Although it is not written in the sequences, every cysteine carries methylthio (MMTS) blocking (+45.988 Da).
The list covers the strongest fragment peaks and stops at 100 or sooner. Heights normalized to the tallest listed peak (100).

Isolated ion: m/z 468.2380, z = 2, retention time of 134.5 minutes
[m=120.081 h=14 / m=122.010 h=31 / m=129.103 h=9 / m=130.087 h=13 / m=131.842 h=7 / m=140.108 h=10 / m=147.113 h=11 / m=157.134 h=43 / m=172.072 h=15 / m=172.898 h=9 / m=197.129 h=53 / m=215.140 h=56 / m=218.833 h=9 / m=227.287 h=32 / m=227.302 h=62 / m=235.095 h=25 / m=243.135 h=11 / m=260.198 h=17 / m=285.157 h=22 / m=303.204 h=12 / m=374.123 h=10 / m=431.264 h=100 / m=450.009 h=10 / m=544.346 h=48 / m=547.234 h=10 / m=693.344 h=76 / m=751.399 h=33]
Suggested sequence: ELCIGNLK (tentative, 50%) / ELCLGNLK (tentative, 50%)
Mass alone cannot separate the I and L versions.
Measured neutral mass: 934.461 Da
Explained peaks, taking the likeliest candidate: y1 (147.113) | y2 (260.198) | y4 (431.264) | y5 (544.346) | y6 (693.344) | b2 (243.135) | y1-H2O (129.103) | y1-NH3 (130.087) | b3-H2O (374.123) | a2 (215.140) | int. GN (172.072) | int. IGN (285.157)

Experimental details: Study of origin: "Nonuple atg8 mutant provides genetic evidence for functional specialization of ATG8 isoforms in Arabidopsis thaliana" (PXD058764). Material from Arabidopsis thaliana was analysed. Sample conditions: strain: Col-0; material: seedlings, 7-day-old; extract: streptavidin pull-down of biotinylated proteins, on-bead trypsin digest. enzyme=trypsin. The fragmentation method was HCD, and the measurements were made on Orbitrap Exploris 480.